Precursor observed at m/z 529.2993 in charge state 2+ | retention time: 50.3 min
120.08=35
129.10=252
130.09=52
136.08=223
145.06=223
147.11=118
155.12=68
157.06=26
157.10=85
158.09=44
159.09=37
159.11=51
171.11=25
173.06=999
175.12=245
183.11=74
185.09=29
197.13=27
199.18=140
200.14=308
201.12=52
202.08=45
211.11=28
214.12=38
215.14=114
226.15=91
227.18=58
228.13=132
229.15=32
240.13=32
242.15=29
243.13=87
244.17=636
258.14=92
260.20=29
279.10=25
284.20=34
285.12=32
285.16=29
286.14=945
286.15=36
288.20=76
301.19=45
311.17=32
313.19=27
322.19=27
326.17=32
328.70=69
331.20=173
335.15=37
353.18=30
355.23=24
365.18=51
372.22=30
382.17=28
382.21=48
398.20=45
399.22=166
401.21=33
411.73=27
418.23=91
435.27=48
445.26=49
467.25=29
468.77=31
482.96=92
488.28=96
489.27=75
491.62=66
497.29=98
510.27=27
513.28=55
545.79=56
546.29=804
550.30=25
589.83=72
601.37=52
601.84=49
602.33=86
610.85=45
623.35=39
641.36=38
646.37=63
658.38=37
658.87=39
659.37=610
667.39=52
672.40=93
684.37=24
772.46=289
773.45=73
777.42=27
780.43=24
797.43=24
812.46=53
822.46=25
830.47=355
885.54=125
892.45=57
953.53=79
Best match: [Carbamyl]-ELLLGASSPK
How sure: 99%
Competing matches: none close
Elemental formula: C46H80N12O16
Monoisotopic mass: 1056.5815 Da
Error: +2.4 ppm
Explained intensity: 58%
Taxon: Homo sapiens
Precursor neutral mass: 1056.584 Da
Order not shown by the fragments: none
Interpreted peaks:
  147.11 y1
  244.17 y2
  331.20 y3
  418.23 y4
  489.27 y5
  546.29 y6
  659.37 y7
  772.46 y8
  885.54 y9
  173.06 b1
  286.14 b2
  399.22 b3
  129.10 y1-H2O
  130.09 y1-NH3
  226.15 y2-H2O
  313.19 y3-H2O
  641.36 y7-H2O
  145.06 a1
  258.14 a2
  157.10 int(SP-CO)
  171.11 int(LG)
  185.09 int(SP)
  199.18 int(LL-CO)
  227.18 int(LL)
  242.15 int(LGA)
  284.20 int(LLG)
  355.23 int(LLGA)

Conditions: The material is from Homo sapiens. The sample: clinical group: histologically normal; time: adult; material: monocytes; extract: basic reversed-phase peptide fractionation; method: basic reversed-phase fractionation, LTQ Orbitrap Elite; fraction: 11. Digestion: trypsin. These are HCD spectra.